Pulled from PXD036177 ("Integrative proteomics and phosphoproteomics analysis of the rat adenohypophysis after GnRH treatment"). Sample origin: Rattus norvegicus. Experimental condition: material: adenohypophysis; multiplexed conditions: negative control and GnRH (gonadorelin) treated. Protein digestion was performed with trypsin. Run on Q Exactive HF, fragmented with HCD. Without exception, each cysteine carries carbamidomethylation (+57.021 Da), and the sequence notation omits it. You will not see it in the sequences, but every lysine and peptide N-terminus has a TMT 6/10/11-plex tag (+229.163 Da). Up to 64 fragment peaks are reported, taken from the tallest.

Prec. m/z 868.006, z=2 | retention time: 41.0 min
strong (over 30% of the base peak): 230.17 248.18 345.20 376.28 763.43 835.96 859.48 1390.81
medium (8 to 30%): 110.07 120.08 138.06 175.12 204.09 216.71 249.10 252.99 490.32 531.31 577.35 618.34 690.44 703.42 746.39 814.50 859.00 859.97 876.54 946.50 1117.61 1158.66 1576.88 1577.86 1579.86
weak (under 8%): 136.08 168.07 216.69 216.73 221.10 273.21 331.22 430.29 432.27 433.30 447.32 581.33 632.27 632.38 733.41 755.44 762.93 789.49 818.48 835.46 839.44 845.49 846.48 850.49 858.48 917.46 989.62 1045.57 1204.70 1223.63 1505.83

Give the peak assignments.
230.17 = intact tag; 345.20 = b1; 376.28 = y1; 433.30 = y2; 490.32 = y3; 531.31 = b3; 577.35 = y4; 690.44 = y5; 746.39 = b5; 789.49 = y6; 859.00 = precursor-H2O 2+; 859.48 = b6; 876.54 = y7; 946.50 = b7; 989.62 = y8; 1045.57 = b8; 1158.66 = b9; 1204.70 = y10; 1390.81 = y12

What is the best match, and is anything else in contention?
1. N(+0.98)SVSQISVLSGGK, 0.99

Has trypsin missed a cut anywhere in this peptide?
No.

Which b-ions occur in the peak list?
b1, b3, b5, b6, b7, b8 and b9.